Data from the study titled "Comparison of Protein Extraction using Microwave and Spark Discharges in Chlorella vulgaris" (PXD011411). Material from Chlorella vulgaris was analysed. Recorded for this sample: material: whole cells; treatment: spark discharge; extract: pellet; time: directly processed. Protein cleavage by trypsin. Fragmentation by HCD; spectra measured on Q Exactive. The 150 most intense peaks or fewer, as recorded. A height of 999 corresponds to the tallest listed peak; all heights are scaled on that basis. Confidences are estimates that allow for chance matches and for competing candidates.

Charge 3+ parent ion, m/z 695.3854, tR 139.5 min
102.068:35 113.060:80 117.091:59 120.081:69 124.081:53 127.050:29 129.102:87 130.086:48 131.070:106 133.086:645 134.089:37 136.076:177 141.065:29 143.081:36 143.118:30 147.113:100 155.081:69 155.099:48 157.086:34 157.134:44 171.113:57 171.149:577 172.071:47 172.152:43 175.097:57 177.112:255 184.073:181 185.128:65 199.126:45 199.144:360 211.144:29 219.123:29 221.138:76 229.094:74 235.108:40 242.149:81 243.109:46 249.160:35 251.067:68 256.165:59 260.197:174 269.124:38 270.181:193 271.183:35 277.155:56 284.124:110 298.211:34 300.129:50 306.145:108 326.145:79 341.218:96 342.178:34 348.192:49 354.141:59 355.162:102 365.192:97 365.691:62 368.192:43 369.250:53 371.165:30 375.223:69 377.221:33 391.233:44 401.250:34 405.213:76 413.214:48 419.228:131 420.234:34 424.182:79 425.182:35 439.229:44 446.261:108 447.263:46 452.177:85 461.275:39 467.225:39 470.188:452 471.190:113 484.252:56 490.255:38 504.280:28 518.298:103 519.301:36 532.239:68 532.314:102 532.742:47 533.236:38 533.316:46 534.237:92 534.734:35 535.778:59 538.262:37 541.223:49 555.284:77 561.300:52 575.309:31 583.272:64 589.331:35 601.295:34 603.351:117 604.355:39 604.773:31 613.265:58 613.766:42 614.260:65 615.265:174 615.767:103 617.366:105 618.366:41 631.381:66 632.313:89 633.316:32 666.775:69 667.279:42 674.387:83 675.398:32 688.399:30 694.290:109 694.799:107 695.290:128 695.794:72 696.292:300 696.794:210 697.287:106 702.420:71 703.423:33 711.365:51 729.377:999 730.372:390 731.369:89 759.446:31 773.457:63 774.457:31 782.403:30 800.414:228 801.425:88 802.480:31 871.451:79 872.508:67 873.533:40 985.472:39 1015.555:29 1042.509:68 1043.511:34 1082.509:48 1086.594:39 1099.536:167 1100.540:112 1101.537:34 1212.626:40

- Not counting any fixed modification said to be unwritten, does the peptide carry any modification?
  No.

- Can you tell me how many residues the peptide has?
  It contains 22 residues.

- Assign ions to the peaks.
  y1	147.113
y2	260.197
y3	375.223
y4	446.261
y7	729.377
y7²⁺	365.192
y8	800.414
y9	871.451
y11	1042.509
y12	1099.536
y13	1212.626
b2	199.144
b3	270.181
b4	341.218
b5	504.280
b6	617.366
y1-H2O	129.102
y1-NH3	130.086
y7-H2O	711.365
y8-H2O	782.403
y12-NH3	1082.509
a2	171.149
int. GGN	229.094
int. VAA	242.149
int. GNA	243.109
int. LAA	256.165
int. PGE	284.124
int. LLA	298.211
int. GGNA	300.129
int. AAY	306.145
int. LGGN	342.178
int. AYL	348.192
int. APGE	355.162
int. LLAA	369.250
int. VAAY	405.213
int. AAYL	419.228
int. AYLL	461.275
int. PGEAD	470.188
int. PGEADI	583.272
imm Y	136.076
a2 isotope	172.152
b3 isotope	271.183
y7²⁺ isotope	365.691
int. AAYL isotope	420.234
y4 isotope	447.263
int. PGEAD isotope	471.190
b6 isotope	618.366
y8 isotope	801.425
y11 isotope	1043.511
y12 isotope	1100.540
y12 2nd isotope	1101.537

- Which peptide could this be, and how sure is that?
  VVAAYLLAALGGNAAPGEADIK
Posterior probability: 99%

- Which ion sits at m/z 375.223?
  Peak m/z 375.223 -> y3: the last 3 residues (DIK), charge 1+.

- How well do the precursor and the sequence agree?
  Calculated m/z: 695.3844; error: +1.4 ppm.